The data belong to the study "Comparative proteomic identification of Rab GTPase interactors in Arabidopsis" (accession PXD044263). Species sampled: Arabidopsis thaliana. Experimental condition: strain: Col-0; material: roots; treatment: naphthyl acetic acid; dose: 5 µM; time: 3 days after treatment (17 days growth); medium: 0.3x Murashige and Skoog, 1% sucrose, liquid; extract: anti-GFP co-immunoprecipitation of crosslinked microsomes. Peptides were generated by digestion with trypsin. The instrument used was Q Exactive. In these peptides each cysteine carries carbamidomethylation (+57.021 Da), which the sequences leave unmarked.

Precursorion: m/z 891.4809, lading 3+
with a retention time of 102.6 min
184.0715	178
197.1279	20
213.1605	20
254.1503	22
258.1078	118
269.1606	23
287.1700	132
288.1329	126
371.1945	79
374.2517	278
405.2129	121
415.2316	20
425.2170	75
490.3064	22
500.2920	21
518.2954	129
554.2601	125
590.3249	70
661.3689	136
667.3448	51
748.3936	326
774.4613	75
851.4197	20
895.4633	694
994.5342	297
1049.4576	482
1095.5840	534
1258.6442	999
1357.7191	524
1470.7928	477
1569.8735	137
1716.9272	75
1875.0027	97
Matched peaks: y11 (1258.6442), y8 (895.4633), y10 (1095.5840), y12 (1357.7191), y13 (1470.7928), y7 (748.3936), y9 (994.5342), y3 (374.2517), b3-H2O (184.0715), y14 (1569.8735), y6 (661.3689), b7-H2O (554.2601), int GTFV (405.2129), int GAE (258.1078), y17 (1875.0027), int LGAE (371.1945), b6-H2O (425.2170), y15 (1716.9272), y5 (590.3249), b8-H2O (667.3448), int VL (213.1605)
Rank 1: GSGLGAEIIGTFVLVYTVFSATDAKR, 0.99
Modified residues: none
Calculated monoisotopic mass: 2671.4221 Da
Precursor mass error: -0.5 ppm
Intensity explained: 83%
Backbone bonds with an ion: 13 of 25
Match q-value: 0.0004
Neutral mass: 2671.421 Da